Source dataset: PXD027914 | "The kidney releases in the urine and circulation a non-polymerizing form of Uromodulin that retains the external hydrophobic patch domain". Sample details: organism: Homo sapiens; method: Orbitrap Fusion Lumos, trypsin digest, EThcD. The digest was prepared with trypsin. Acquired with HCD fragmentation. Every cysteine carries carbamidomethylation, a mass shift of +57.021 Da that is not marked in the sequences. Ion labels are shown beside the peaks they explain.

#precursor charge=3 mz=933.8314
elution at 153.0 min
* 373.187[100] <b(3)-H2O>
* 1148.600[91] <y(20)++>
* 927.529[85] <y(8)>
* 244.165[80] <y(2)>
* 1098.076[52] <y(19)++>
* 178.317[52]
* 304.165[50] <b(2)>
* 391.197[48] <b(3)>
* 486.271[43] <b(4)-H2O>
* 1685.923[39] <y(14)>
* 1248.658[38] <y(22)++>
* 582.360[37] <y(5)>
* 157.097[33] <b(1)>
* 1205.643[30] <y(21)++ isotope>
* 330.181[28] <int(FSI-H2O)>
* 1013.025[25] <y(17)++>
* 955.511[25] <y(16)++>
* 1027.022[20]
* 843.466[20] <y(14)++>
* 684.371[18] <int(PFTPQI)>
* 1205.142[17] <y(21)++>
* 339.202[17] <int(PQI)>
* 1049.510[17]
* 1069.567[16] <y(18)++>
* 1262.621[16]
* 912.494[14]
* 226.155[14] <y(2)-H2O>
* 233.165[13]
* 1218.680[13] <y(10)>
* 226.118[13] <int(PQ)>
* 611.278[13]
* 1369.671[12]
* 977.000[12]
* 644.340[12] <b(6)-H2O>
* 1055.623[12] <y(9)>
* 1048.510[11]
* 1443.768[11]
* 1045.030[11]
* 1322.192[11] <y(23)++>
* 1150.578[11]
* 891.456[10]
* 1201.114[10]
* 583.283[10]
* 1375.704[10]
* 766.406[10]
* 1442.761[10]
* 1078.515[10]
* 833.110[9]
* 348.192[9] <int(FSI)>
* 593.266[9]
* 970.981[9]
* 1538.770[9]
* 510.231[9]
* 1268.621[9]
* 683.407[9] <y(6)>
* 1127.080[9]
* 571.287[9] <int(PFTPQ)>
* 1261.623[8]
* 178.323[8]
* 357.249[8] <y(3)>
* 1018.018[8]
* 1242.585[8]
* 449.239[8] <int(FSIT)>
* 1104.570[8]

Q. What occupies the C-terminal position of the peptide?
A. That is lysine (K).

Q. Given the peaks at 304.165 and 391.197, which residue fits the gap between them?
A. The gap comes to 87.032. The residue that fits is serine (S), residue mass 87.032.

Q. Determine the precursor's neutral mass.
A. It is 2798.472 Da, since (m/z − 1.00728) × 3 gives that value.

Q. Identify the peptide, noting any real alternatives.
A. [+43.0058]-LFSITGLDSHPELQYKPFTPQIPK
Probability correct: 0.90

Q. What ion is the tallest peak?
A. What appears at m/z 373.187 is b(3)-H2O, namely the first 3 residues (LFS), charge 1+ after loss of water.

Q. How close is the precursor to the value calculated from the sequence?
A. Theoretical m/z = 933.8287, thus error = +2.9 ppm.

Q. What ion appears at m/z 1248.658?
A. At m/z 1248.658: y(22)++, corresponding to the last 22 residues (SITGLDSHPELQYKPFTPQIPK), charge 2+.

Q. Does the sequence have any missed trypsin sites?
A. The peptide contains none.